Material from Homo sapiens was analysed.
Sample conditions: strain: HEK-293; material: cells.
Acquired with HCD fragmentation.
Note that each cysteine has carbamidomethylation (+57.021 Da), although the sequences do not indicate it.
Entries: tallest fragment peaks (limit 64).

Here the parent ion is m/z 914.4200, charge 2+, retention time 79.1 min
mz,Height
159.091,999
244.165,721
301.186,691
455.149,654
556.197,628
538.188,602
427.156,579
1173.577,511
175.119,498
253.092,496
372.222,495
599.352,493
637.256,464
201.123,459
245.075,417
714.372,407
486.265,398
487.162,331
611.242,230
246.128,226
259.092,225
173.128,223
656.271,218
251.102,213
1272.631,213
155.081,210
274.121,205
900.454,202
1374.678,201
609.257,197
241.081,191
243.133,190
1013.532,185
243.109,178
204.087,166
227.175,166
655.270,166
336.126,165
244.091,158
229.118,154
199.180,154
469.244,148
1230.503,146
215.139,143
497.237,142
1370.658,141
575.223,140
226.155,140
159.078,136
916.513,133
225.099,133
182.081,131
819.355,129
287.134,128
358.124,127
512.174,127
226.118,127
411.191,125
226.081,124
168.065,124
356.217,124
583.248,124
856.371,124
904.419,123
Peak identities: internal-GP = 155.081 | imm. W = 159.091 | internal-TV-CO = 173.128 | internal-TV = 201.123 | internal-DH-CO = 225.099 | internal-AGP = 226.118 | y2-H2O = 226.155 | internal-DI = 229.118 | internal-NAG = 243.109 | y2 = 244.165 | internal-CL-CO = 246.128 | internal-DH = 253.092 | internal-CL = 274.121 | y3 = 301.186 | y4 = 372.222 | a4 = 427.156 | b4 = 455.149 | y5-NH3 = 469.244 | y5 = 486.265 | b5-H2O = 538.188 | b5 = 556.197 | internal-CLWD = 575.223 | y6 = 599.352 | b6-H2O = 637.256 | b6 = 655.270 | y7 = 714.372 | y8 = 900.454 | y9 = 1013.532 | y10 = 1173.577 | y11 = 1272.631
Peptide call: SDDHTVCLWDINAGPK [almost certain]
Modifications: only the fixed ones; Precursor mass error: -0.2 ppm; Source protein: Histone-binding protein RBBP7 (RBBP7, Q16576); Species: Homo sapiens; Measured neutral mass: 1826.825 Da; Residues whose order the peaks leave open: S1-H4, P15-K16